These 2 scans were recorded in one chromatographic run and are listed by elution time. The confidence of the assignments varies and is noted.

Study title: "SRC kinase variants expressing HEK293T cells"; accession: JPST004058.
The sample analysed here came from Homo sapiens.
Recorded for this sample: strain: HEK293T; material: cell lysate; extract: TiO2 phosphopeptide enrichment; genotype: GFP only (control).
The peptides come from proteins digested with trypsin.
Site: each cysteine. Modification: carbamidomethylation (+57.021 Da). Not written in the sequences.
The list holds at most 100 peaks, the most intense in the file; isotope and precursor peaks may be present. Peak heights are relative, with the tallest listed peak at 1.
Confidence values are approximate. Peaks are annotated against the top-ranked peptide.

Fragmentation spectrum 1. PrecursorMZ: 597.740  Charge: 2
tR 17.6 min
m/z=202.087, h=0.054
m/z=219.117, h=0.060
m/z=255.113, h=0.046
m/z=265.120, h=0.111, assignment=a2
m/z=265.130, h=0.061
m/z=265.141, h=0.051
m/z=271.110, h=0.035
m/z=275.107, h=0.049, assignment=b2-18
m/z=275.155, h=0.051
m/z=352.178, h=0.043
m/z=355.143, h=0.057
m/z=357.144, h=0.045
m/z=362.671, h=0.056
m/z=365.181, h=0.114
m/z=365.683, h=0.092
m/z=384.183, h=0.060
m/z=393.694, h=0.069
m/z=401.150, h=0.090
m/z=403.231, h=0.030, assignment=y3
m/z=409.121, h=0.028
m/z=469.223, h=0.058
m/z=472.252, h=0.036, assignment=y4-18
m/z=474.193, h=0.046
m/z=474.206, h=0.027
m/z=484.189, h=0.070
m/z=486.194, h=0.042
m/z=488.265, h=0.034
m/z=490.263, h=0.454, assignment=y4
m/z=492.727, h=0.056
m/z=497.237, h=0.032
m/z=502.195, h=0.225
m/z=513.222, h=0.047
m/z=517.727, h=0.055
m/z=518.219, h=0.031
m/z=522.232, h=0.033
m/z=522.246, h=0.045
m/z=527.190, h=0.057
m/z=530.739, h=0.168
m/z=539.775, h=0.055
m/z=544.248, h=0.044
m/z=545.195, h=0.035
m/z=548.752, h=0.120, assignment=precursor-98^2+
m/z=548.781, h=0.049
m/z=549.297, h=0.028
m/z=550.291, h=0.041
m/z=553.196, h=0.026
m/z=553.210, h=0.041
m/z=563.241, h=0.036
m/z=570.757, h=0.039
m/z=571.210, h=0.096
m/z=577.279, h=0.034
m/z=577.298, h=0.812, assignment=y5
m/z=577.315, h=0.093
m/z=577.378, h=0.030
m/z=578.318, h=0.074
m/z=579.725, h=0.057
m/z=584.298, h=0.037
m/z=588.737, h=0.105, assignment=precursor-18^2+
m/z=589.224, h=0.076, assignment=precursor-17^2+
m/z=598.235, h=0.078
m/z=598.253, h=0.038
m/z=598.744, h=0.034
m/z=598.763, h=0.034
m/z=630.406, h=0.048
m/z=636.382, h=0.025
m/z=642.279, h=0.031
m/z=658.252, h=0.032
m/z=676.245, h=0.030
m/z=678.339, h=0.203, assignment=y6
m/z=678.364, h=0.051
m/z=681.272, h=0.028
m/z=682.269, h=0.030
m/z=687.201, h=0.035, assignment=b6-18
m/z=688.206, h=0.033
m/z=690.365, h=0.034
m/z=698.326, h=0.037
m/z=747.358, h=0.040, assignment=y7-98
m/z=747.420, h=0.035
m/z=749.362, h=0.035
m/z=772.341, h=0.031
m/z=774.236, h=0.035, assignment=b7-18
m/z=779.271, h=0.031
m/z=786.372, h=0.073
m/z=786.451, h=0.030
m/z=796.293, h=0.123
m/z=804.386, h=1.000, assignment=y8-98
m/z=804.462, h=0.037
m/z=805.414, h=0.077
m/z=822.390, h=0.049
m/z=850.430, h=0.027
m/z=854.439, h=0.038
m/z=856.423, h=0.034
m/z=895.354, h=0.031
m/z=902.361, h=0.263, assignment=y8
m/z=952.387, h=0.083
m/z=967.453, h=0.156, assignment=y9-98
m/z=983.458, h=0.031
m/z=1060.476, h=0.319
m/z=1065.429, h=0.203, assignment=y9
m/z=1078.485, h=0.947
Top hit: EYGS[+79.9663]TSSIDR
P(correct): 99%
Monoisotopic mass: 1193.4602 Da; Protein match: Signal-induced proliferation-associated 1-like protein 2 (SIPA1L2, Q9P2F8); Taxon: Homo sapiens

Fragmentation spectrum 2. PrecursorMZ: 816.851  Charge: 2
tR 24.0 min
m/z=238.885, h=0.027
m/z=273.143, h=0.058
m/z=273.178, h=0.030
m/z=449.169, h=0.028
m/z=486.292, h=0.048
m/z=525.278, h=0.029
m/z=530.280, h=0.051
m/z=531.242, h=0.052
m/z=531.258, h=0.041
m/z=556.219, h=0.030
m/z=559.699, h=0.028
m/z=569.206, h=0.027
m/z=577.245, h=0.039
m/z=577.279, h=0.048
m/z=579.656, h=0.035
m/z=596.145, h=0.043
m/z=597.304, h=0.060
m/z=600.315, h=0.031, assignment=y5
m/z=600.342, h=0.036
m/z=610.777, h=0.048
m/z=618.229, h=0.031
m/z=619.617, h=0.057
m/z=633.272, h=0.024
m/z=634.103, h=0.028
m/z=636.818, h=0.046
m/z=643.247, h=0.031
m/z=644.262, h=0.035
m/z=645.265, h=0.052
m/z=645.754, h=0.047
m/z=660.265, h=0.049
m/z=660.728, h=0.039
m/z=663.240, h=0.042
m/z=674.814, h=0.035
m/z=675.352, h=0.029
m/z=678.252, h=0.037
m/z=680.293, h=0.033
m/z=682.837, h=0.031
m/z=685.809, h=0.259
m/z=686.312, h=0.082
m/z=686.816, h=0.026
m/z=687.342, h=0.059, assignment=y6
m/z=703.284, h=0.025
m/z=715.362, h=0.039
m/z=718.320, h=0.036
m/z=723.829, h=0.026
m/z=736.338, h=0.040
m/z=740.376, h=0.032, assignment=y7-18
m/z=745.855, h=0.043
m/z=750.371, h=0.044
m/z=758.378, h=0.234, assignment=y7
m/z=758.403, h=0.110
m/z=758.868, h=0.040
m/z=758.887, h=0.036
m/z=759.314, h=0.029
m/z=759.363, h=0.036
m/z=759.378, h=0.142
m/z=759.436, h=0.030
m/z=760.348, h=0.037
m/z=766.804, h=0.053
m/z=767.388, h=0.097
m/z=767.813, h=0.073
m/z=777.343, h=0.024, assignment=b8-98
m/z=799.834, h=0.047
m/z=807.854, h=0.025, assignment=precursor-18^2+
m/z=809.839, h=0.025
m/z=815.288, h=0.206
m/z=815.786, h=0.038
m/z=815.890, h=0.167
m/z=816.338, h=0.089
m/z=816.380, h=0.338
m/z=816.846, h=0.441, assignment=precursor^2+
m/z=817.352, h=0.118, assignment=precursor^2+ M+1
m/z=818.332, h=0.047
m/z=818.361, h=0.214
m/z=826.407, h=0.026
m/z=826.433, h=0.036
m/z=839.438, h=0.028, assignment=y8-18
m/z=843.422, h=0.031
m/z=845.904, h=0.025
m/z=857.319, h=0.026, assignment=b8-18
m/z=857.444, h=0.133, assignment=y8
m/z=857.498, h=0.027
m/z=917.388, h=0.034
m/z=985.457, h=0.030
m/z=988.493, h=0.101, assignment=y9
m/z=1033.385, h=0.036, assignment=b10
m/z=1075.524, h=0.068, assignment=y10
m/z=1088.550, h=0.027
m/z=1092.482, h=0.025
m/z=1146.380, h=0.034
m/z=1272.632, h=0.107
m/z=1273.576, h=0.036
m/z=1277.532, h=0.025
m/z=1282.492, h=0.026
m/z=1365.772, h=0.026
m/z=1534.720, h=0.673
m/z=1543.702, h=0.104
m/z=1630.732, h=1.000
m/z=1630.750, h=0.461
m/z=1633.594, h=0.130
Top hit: TSTTS[+79.9663]SMVASAEQPR
P(correct): 30%
Alternative assignments: TSTT[+79.9663]SSMVASAEQPR (20%); TST[+79.9663]TSSMVASAEQPR (10%); TS[+79.9663]TTSSMVASAEQPR (10%); other (30%)
Same sequence; the site is what is uncertain.